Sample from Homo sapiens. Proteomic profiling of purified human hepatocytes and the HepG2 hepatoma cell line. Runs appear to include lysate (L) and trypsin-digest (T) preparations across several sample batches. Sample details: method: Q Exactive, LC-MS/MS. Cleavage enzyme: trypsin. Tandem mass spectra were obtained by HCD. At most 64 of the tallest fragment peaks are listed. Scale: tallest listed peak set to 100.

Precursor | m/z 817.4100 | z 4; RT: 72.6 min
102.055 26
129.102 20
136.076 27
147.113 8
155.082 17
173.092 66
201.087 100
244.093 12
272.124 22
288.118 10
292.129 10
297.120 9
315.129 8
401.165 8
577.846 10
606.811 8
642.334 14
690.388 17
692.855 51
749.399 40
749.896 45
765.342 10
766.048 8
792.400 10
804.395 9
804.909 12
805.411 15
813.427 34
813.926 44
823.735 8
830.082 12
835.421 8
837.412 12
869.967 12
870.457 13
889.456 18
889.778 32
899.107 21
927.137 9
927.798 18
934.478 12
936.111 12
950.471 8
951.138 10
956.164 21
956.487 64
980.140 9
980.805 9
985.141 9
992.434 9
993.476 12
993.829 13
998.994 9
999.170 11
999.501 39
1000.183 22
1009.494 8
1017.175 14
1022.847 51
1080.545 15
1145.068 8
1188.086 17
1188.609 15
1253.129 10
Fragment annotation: 102.055 is E immonium | 129.102 is y1-H2O | 136.076 is Y immonium | 147.113 is y1 | 173.092 is a2 | 201.087 is b2 | 272.124 is b3 | 288.118 is int(AES) | 292.129 is int(YQ) | 401.165 is b4 | 606.811 is y11++ | 642.334 is y12++ | 690.388 is y6 | 692.855 is y13++ | 749.399 is y14++ | 749.896 is y14++ M+1 | 792.400 is y21+++ | 804.909 is y15-NH3++ | 805.411 is y7 | 813.427 is y15++ | 813.926 is y15++ M+1 | 869.967 is y16++ | 889.456 is y23+++ | 927.137 is y24+++ | 934.478 is y17++ | 956.164 is y25+++ | 998.994 is y18++ | 999.170 is y26+++ | 999.501 is y9 | 1022.847 is y27+++ | 1080.545 is y19++ | 1188.086 is y21++
First choice: AEAESLYQSKYEELQITAGRHGDSVRNSK (firm)
Mods: none; Chemical formula: C138H220N42O50; Measured neutral mass: 3265.611 Da; Order not fixed by the main ion series: A1-E2, Y7-Q8, S9-K10, G19-R20, H21-G22, S24-S28